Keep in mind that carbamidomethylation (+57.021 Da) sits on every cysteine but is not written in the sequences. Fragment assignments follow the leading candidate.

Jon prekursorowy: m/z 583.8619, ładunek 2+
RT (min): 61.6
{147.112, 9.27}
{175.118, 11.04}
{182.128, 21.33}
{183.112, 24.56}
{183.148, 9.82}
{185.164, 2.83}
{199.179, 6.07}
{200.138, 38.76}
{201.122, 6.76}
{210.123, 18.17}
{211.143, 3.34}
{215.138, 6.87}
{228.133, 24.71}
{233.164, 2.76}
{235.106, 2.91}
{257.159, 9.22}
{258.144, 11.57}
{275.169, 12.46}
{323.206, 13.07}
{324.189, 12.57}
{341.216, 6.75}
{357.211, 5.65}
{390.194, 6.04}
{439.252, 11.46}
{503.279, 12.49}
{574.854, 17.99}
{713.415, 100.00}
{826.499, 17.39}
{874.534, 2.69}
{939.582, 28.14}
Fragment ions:
147.112	y1 +K
275.169	y2 +Q
390.194	y3 +D
503.279	y4 +L
713.415	y6 +PI
357.211	y6++
826.499	y7 +L
939.582	y8 +I
228.133	b2 +QV
341.216	b3 +I
257.159	y2-H2O
258.144	y2-NH3
210.123	b2-H2O
323.206	b3-H2O
324.189	b3-NH3
874.534	b8-H2O
200.138	a2
574.854	prec-H2O++
183.148	int LP-CO
211.143	int LP
439.252	int PILD
Best hit: QVILPILDQK
Chance of being right: 99%
Runners-up: none close
Modified residues: none
Monoisotopic mass: 1165.7071 Da
Error: +1.9 ppm
Matched intensity: 81%
Backbone bonds with an ion: 7 of 9
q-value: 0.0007
Precursor neutral mass: 1165.709 Da

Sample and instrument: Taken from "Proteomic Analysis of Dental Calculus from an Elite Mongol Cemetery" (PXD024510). Recorded for this sample: organism: Homo sapiens; material: dental calculus (archaeological); extract: SP3 protein extraction, trypsin digest. Digestion protease: trypsin. Spectra from Q Exactive.